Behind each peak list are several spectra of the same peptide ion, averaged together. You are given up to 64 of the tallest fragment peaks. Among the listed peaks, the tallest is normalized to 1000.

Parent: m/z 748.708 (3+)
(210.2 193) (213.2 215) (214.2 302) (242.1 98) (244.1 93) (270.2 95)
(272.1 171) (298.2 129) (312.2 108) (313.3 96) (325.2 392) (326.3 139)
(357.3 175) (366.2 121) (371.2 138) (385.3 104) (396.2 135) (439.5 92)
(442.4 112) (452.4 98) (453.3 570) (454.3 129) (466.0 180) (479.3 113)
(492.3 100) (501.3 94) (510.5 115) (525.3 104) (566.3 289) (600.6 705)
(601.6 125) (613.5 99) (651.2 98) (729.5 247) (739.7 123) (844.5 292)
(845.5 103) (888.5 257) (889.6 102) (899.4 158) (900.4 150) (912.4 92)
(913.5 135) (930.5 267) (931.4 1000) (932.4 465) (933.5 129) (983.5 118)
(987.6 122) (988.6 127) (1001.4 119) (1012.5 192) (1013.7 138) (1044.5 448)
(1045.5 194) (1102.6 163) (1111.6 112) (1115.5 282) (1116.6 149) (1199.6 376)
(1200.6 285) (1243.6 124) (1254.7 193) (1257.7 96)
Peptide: VIGTATSENGAQAISDYL(+6)GAN(deam)GK 99%
Chemical formula: C88[13C]6H152N26O37; Monoisotopic mass: 2243.1013 Da; From protein: 3-oxoacyl-[acyl-carrier-protein] reductase FabG (fabG, P0AEK2); Organism: Escherichia coli; Order not shown by the fragments: V1-I2, T6-G10, G19-K23
Marked peaks: [(213.2, "b2"), (270.2, "b3"), (371.2, "b4"), (442.4, "b5"), (492.3, "b11-H2O 2+"), (501.3, "b11 2+"), (566.3, "y6"), (600.6, "b13 2+"), (729.5, "y7"), (844.5, "y8"), (845.5, "y8 isotope"), (899.4, "b18 2+"), (912.4, "b10-H2O"), (913.5, "b10-NH3 or y9-H2O"), (930.5, "b10"), (931.4, "y9"), (932.4, "y9 isotope"), (983.5, "b11-H2O"), (1044.5, "y10"), (1045.5, "y10 isotope"), (1111.6, "b12-H2O"), (1115.5, "y11"), (1116.6, "y11 isotope"), (1243.6, "y12")]

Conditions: Source species: Escherichia coli. Fragmentation was done with HCD. Fragment tolerance: 0.5 m/z.